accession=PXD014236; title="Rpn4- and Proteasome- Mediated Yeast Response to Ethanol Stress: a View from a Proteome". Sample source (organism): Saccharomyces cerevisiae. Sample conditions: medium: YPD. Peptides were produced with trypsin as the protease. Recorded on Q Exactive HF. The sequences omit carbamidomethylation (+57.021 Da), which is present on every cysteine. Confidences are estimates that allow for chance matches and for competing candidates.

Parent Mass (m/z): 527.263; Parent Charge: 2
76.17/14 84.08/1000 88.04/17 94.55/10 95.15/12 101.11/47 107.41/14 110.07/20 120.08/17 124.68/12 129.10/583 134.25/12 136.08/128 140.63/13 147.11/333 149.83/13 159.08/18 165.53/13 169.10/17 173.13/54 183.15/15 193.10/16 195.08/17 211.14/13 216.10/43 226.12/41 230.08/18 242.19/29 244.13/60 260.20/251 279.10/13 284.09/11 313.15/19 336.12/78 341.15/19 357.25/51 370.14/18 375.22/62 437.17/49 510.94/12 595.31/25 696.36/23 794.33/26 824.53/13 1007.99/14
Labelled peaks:
m/z 147.11: y1
m/z 260.20: y2
m/z 375.22: y3
m/z 595.31: y5
m/z 696.36: y6
m/z 244.13: b2
m/z 794.33: b7
m/z 129.10: y1-H2O
m/z 242.19: y2-H2O
m/z 226.12: b2-H2O
m/z 341.15: b3-NH3
m/z 101.11: a1
m/z 336.12: GYD internal
m/z 437.17: TGYD internal
m/z 84.08: imm. K-NH3
m/z 88.04: imm. D
m/z 136.08: imm. Y
Leading candidate: KDNTGYDLK
Conf.: very strong, 99%
Matched intensity: 84%
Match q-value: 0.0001